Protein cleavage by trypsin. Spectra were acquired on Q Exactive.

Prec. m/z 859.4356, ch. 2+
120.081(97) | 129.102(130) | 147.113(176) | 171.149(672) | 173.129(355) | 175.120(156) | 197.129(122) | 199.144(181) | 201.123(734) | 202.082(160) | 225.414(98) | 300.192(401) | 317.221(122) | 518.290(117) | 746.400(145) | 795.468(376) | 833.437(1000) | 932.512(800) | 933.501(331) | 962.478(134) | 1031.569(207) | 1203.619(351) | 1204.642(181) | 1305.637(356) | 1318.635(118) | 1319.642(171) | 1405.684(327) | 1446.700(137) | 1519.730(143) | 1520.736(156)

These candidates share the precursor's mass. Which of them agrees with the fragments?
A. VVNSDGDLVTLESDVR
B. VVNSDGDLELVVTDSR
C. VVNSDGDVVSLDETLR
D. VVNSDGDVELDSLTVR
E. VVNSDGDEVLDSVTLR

C, which is VVNSDGDVVSLDETLR.

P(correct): 0.99
Labelled peaks:
171.149 → a(2)
173.129 → int SL-CO
175.120 → y(1)
199.144 → b(2)
201.123 → int SL
202.082 → int NS
300.192 → int VSL
518.290 → y(4)
746.400 → y(6)
833.437 → y(7)
932.512 → y(8)
1031.569 → y(9)
1203.619 → y(11)
1318.635 → y(12)
1319.642 → y(12) iso1
1405.684 → y(13)
1519.730 → y(14)
1520.736 → y(14) iso1